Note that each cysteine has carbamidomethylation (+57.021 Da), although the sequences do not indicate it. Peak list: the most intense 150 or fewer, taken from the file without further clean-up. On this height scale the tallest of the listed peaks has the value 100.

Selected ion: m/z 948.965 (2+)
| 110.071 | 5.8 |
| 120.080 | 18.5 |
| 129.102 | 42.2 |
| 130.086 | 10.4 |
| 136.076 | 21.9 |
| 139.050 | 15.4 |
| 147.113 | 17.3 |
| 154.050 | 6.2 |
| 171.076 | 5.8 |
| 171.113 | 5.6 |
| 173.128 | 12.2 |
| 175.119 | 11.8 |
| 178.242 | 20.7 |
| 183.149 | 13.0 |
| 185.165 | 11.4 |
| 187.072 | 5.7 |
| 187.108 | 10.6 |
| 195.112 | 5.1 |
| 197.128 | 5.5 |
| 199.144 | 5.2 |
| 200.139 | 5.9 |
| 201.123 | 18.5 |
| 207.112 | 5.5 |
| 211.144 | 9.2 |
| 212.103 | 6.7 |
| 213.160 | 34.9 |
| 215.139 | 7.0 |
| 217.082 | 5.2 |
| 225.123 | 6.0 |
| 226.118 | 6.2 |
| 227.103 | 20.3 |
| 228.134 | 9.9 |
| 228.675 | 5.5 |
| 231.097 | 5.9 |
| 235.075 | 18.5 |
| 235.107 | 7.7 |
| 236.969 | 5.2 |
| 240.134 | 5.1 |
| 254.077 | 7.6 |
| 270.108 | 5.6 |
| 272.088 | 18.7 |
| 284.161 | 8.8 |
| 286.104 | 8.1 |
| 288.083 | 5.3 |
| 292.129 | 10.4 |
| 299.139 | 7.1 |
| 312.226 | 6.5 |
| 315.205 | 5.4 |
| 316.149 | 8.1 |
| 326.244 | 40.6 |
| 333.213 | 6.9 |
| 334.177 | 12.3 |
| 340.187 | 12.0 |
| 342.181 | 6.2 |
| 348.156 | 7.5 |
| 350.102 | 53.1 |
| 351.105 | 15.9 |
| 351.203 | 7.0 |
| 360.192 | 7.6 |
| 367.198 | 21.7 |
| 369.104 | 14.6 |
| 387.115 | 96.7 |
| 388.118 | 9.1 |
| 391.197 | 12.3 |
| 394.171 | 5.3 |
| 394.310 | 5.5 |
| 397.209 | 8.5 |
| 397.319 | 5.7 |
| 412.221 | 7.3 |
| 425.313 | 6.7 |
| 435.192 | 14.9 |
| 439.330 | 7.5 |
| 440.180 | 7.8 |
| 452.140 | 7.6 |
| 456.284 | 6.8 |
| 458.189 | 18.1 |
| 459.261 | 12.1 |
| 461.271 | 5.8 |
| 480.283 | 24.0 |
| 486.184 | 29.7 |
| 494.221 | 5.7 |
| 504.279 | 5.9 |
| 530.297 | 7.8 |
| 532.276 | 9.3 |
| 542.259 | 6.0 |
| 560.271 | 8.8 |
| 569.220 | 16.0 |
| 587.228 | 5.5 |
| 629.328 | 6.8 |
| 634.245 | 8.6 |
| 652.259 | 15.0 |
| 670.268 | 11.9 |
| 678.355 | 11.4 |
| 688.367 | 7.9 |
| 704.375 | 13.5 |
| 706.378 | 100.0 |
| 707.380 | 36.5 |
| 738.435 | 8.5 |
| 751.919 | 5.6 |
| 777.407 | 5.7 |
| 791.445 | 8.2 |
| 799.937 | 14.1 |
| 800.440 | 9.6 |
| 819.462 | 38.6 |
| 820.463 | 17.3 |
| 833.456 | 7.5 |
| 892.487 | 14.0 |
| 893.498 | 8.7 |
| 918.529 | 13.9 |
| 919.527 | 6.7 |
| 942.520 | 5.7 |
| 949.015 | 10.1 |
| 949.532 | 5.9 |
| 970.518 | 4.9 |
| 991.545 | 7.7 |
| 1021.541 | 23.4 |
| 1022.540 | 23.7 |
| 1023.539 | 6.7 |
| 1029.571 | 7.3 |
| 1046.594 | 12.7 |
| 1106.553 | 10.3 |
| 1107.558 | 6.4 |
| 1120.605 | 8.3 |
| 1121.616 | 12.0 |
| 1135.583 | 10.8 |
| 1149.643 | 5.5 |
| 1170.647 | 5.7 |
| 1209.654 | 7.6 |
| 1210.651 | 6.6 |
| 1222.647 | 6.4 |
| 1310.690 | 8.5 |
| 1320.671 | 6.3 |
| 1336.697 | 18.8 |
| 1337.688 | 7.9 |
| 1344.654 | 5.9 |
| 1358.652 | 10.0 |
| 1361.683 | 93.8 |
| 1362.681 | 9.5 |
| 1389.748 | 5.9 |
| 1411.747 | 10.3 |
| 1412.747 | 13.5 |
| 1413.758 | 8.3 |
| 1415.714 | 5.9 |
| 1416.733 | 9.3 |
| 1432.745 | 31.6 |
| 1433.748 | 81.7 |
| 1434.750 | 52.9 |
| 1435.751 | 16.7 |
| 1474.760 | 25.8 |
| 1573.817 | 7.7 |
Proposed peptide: [+42.0106]-GGDDVTTYQVLPEIGYK
Certainty: 80%
Also possible: another sequence or form - 20%
Matched peaks:
y1-H2O 129.10
y1-NH3 130.09
immonium Y 136.08
b2-H2O 139.05
y1 147.11
b3-H2O 254.08
b3 272.09
int(GDD) 288.08
int(DVT) 316.15
int(IGY) 334.18
int(LPE) 340.19
y3 367.20
b4-H2O 369.10
b4 387.12
b4 13C 388.12
int(YQV) 391.20
int(PEIG) 397.21
a5 458.19
y4 480.28
b5 486.18
int(TTYQ) 494.22
int(YQVL) 504.28
int(PEIGY) 560.27
b6-H2O 569.22
b6 587.23
b7-H2O 670.27
y6-H2O 688.37
y6 706.38
y6 13C 707.38
y7 819.46
y7 13C 820.46
y8 918.53
y8 13C 919.53
y9-NH3 1029.57
y9 1046.59
y10 1209.65
y10 13C 1210.65
y11 1310.69
y12 1411.75
y12 13C 1412.75
y12 13C2 1413.76

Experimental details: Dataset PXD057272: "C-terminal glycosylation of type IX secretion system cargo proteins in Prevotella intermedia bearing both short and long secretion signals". Taxonomy: Prevotella intermedia ATCC 25611 = DSM 20706. Sample conditions: strain: ATCC 25611; medium: brain-heart infusion and tryptic soy broth with hemin, vitamin K and cysteine; time: 24 h growth. Protein digestion was performed with trypsin. For these measurements the instrument was Orbitrap Fusion Lumos.